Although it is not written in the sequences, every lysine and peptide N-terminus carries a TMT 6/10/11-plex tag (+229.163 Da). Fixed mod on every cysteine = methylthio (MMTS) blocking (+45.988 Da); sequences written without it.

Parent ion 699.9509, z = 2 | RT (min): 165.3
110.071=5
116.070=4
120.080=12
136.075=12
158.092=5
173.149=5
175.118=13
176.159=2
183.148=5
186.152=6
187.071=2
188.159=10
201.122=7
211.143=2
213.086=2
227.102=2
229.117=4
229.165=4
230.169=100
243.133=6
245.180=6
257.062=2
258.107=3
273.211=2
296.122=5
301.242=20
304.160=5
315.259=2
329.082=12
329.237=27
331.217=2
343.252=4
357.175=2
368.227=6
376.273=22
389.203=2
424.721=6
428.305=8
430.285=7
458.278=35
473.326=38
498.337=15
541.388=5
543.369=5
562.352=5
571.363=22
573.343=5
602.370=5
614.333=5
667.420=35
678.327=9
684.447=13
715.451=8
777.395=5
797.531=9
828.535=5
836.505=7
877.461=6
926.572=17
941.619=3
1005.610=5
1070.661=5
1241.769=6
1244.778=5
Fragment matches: 230.169 [intact tag]; 301.242 [a(1)]; 329.237 [b(1)]; 376.273 [y(1)]; 430.285 [a(2)]; 458.278 [b(2)]; 473.326 [y(2)]; 543.369 [a(3)]; 571.363 [b(3)]; 602.370 [y(3)]; 684.447 [b(4)]; 715.451 [y(4)]; 797.531 [b(5)]; 828.535 [y(5)]; 926.572 [b(6)]; 941.619 [y(6)]; 1005.610 [b(7)-H2O]; 1070.661 [y(7)]
Candidates, best first: {"VELILEPK": 0.99}
Elemental formula: C60[13C]8H117N11[15N]2O17; Bond coverage: 7 of 7; Observed mass: 1397.887 Da; Order not shown by the fragments: none

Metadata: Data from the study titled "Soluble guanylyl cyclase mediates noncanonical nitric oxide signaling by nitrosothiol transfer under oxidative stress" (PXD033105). The study covers Mus musculus and Rattus norvegicus. The protease used was trypsin. The spectra were recorded on Q Exactive HF.